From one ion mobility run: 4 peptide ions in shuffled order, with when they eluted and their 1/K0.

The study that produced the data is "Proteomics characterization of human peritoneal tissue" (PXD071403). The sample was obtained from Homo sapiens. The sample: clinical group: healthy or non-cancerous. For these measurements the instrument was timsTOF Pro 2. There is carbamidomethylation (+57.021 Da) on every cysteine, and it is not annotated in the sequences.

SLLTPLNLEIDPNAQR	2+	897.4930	69.3	1.109
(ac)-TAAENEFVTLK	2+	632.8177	35.6	0.921
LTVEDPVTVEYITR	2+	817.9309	57.3	1.050
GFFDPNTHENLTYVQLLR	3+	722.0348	68.1	0.880